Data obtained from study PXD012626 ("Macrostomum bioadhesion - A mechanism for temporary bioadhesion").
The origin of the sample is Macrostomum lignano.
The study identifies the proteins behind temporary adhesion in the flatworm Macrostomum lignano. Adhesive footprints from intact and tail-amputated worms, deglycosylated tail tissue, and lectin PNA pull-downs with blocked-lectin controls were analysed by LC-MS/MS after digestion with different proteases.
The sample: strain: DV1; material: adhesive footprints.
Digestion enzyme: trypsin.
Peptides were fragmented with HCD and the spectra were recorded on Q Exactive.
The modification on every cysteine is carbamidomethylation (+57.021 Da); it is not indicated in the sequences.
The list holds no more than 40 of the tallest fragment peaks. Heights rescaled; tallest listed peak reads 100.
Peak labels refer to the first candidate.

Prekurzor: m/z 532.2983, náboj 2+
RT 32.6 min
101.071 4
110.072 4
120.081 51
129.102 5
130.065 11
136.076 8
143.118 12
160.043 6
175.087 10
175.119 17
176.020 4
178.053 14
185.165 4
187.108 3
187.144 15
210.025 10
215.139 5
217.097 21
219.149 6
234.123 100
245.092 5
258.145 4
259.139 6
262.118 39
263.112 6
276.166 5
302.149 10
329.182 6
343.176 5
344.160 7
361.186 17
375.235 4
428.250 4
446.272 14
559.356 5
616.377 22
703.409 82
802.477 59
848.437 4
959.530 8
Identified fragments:
* 120.081 = F immonium
* 175.119 = y1
* 187.108 = VS internal
* 234.123 = a2
* 245.092 = b2-NH3
* 258.145 = SGI internal
* 259.139 = y2-NH3
* 262.118 = b2
* 276.166 = y2
* 329.182 = SGIA internal
* 343.176 = b3-H2O
* 344.160 = b3-NH3
* 361.186 = b3
* 375.235 = y3
* 446.272 = y4
* 559.356 = y5
* 616.377 = y6
* 703.409 = y7
* 802.477 = y8
Candidates:
1. NFVSGIAVTR, probability 0.99
Modified residues: none; Calculated monoisotopic mass: 1062.5822 Da; Mass error: -0.1 ppm; Matched intensity: 72%; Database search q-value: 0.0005; Neutral mass: 1062.582 Da; Residues whose order the peaks leave open: N1-F2